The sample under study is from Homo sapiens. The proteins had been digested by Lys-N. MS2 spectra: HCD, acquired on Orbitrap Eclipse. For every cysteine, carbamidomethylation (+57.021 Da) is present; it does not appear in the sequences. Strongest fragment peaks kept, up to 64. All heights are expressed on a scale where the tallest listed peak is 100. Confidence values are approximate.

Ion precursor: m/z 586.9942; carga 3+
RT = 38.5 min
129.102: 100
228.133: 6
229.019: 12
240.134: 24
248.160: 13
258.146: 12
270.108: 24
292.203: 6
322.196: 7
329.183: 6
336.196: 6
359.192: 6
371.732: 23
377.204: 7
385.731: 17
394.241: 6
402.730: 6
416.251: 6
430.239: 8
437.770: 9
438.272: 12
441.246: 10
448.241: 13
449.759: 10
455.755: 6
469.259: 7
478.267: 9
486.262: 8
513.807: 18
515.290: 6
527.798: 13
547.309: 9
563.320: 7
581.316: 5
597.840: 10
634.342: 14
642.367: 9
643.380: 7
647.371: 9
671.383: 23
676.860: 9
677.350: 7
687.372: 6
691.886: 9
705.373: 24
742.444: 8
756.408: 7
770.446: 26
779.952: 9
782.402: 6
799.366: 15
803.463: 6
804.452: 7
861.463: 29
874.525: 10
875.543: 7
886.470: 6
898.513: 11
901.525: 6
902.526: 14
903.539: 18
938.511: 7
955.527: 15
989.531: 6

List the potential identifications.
{"KTREGVVQGVASVAEKT": "99%"}

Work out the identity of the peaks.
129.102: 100 unknown
228.133: 6 internal-VQ
229.019: 12 unknown
240.134: 24 unknown
248.160: 13 y2
258.146: 12 b4(2+)
270.108: 24 unknown
292.203: 6 unknown
322.196: 7 unknown
329.183: 6 internal-AEK
336.196: 6 b6(2+)
359.192: 6 y3-18
371.732: 23 unknown
377.204: 7 y3
385.731: 17 b7(2+)
394.241: 6 unknown
402.730: 6 y8(2+)
416.251: 6 unknown
430.239: 8 unknown
437.770: 9 unknown
438.272: 12 unknown
441.246: 10 b8-17(2+)
448.241: 13 y4
449.759: 10 b8(2+)
455.755: 6 unknown
469.259: 7 b9-18(2+)
478.267: 9 b9(2+)
486.262: 8 y10-18(2+)
513.807: 18 unknown
515.290: 6 b4
527.798: 13 b10(2+)
547.309: 9 y5
563.320: 7 b11(2+)
581.316: 5 parent-17(3+)
597.840: 10 b12-18(2+)
634.342: 14 y6
642.367: 9 unknown
643.380: 7 unknown
647.371: 9 b13-18(2+)
671.383: 23 b6
676.860: 9 unknown
677.350: 7 unknown
687.372: 6 y14(2+)
691.886: 9 b14(2+)
705.373: 24 y7
742.444: 8 unknown
756.408: 7 b15(2+)
770.446: 26 b7
779.952: 9 unknown
782.402: 6 unknown
799.366: 15 unknown
803.463: 6 unknown
804.452: 7 y8
861.463: 29 y9
874.525: 10 unknown
875.543: 7 unknown
886.470: 6 unknown
898.513: 11 b8
901.525: 6 unknown
902.526: 14 unknown
903.539: 18 unknown
938.511: 7 b9-17
955.527: 15 b9
989.531: 6 y10